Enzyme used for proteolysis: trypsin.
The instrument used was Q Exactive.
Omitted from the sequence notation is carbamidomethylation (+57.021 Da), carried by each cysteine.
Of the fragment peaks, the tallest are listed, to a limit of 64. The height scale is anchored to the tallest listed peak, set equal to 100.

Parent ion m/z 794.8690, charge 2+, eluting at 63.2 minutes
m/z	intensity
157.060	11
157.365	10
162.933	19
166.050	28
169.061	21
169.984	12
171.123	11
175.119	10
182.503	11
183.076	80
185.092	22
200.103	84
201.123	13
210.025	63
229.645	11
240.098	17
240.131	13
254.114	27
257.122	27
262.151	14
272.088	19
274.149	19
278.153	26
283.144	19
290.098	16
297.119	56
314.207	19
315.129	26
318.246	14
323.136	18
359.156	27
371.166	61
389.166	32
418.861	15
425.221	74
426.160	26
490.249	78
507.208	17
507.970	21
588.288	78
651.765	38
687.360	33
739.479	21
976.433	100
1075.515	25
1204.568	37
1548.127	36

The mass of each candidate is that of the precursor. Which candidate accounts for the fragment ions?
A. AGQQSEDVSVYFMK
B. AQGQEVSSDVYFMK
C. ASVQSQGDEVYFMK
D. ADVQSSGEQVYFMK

B, namely AQGQEVSSDVYFMK.

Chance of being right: 99%
Fragment annotation:
mz,ion
278.153,y2
425.221,y3
588.288,y4
687.360,y5
976.433,y8
1075.515,y9
1204.568,y10
200.103,b2
257.122,b3
183.076,b2-NH3
240.098,b3-NH3
272.088,internal-SSD-H2O
290.098,internal-SSD
297.119,internal-GQE-H2O
315.129,internal-GQE
389.166,internal-VSSD